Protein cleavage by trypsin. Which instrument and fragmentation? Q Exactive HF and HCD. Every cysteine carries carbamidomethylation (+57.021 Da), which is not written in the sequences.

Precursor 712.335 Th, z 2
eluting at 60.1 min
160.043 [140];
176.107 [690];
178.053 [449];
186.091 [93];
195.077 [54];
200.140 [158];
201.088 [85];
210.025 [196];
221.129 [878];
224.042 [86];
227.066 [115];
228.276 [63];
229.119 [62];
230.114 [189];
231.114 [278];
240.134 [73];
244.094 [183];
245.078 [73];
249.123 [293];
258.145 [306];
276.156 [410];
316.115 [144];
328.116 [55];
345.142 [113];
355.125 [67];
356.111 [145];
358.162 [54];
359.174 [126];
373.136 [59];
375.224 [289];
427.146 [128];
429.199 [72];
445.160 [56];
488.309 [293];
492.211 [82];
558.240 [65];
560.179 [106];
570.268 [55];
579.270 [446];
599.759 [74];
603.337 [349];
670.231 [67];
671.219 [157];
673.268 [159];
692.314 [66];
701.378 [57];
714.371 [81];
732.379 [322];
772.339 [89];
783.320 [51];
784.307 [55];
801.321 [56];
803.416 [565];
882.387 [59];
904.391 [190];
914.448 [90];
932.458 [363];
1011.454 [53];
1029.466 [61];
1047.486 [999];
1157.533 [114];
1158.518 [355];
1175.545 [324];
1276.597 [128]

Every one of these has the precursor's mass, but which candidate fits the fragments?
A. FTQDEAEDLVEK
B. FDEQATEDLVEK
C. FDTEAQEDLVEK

Answer: A
b and y ion matches: 12 for A, 6 for B and 6 for C.

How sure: 0.99
Annotated peaks: 201.088: internal EA, 221.129: a2, 227.066: internal DE-H2O, 229.119: internal DL, 230.114: internal TQ, 231.114: b2-H2O, 244.094: internal QD, 245.078: internal DE, 249.123: b2, 258.145: y2-H2O, 276.156: y2, 316.115: internal DEA, 345.142: internal TQD, 355.125: internal QDE-H2O, 358.162: internal EDL, 359.174: b3-H2O, 373.136: internal QDE, 375.224: y3, 429.199: internal AEDL, 445.160: internal DEAE, 488.309: y4, 492.211: b4, 579.270: y10-H2O 2+, 603.337: y5, 714.371: y6-H2O, 732.379: y6, 803.416: y7, 914.448: y8-H2O, 932.458: y8, 1029.466: y9-H2O, 1047.486: y9, 1157.533: y10-H2O, 1158.518: y10-NH3, 1175.545: y10, 1276.597: y11